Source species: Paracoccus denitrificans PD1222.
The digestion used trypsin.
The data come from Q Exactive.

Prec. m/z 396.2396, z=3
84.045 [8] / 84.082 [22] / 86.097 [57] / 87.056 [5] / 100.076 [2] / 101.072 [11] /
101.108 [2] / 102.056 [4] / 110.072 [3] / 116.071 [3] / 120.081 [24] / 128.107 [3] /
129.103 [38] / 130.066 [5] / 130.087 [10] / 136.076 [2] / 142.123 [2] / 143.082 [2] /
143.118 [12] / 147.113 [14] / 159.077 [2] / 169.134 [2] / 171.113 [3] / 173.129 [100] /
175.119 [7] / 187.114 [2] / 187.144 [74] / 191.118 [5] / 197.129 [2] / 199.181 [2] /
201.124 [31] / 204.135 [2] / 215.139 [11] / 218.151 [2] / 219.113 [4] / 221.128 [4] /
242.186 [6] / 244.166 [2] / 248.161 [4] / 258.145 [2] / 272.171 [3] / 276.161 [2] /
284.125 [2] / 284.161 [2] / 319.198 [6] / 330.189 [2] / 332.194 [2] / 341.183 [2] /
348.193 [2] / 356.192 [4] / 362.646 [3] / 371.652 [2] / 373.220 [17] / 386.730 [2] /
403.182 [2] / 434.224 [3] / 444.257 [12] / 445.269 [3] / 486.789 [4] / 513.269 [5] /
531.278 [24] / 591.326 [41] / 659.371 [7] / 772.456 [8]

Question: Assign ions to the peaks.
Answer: y1 +K (147.113) | y2 +T (248.161) | y3 +A (319.198) | y4 +D (434.224) | y5 +P (531.278) | y6 +K (659.371) | y6++ (330.189) | y7 +I (772.456) | y7++ (386.730) | y9++ +SI (486.789) | b2 +TL (215.139) | y1-H2O (129.103) | y1-NH3 (130.087) | y2-NH3++ (116.071) | y5-H2O (513.269) | b2-H2O (197.129) | b3-H2O (284.161) | a2 (187.144) | internal PDA (284.125) | internal KPD (341.183) | immonium K-NH3 (84.082) | immonium L/I (86.097) | immonium K (101.108)

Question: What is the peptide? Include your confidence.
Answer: TLSIIKPDATK (almost certain)
Likely interfering peptide: SLFAPTR, charge 2, m/z 396.22; its peaks: y1 (175.119) | b2 (201.124) | b3 (348.193) | y3 (373.220) | y4 (444.257) | y5 (591.326)